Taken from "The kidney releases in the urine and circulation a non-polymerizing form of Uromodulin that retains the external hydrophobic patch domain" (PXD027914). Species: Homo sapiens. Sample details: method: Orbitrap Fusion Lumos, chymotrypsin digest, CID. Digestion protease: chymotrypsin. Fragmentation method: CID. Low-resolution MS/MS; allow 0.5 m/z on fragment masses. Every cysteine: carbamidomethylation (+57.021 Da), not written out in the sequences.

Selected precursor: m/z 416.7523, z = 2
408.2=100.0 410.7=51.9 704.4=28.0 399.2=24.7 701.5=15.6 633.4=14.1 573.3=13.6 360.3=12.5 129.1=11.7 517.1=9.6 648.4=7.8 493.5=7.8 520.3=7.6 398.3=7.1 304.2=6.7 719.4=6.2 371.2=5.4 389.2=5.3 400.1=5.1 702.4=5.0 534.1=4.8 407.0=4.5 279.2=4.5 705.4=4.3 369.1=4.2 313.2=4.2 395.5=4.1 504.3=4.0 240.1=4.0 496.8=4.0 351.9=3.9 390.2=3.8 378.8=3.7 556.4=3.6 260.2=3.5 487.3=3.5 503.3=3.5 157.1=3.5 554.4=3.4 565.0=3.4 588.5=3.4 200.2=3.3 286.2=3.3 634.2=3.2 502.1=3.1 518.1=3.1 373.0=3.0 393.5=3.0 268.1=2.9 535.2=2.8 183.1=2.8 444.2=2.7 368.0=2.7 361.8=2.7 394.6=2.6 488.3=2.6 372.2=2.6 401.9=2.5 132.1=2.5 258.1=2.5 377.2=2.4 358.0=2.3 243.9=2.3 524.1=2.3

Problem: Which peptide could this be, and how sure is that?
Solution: KAIMEKL
Certainty: 99%
Lower-ranked matches: none in contention

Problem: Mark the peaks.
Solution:
408.2  prec-H2O++
704.4  y6
701.5  b6
633.4  y5
573.3  b5
520.3  y4
371.2  y3-H2O
389.2  y3
702.4  b6 isotope
705.4  y6 isotope
313.2  b3
556.4  b5-NH3
260.2  y2
503.3  y4-NH3
200.2  b2
634.2  y5 isotope
183.1  b2-NH3
444.2  b4
132.1  y1